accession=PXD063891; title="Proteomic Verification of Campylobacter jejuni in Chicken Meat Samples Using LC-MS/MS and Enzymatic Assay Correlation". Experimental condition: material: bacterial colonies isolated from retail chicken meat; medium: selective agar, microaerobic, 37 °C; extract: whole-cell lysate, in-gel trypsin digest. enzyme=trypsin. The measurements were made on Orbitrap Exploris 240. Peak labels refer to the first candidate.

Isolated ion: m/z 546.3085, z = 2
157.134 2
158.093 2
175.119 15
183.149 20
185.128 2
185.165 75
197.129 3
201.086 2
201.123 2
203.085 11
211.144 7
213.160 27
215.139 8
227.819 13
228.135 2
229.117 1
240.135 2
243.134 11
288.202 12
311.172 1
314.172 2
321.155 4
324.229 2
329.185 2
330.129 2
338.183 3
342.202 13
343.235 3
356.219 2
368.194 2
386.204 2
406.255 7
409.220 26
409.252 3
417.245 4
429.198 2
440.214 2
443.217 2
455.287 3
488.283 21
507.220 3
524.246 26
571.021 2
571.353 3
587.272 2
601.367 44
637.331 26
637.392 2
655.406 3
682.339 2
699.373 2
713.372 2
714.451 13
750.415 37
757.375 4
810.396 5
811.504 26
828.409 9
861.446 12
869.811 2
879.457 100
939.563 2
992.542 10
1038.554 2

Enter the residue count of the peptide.
Number of residues: 9.

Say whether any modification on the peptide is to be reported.
Modifications to report: none.

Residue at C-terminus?
Arginine, R.

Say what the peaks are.
175.119 (y1), 338.183 (y2), 409.220 (y3), 524.246 (y4), 637.331 (y5), 750.415 (y6), 879.457 (y7), 992.542 (y8), 213.160 (b2), 342.202 (b3), 455.287 (b4), 158.093 (y1-17), 321.155 (y2-17), 507.220 (y4-17), 861.446 (y7-18), 185.165 (a2), 201.123 (int. ID-28), 215.139 (int. IE-28), 229.117 (int. ID), 243.134 (int. IE), 356.219 (int. IEL)

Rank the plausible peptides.
1. VIELIDAYR	99%
Likely co-fragmented peptide: EKAEELGAPILAEIR (3+, m/z 546.97): 288.202 (y2), 329.185 (b3), 417.245 (y3), 488.283 (y4), 601.367 (y5), 714.451 (y6), 757.375 (b7), 811.504 (y7), 828.409 (b8), 939.563 (y9)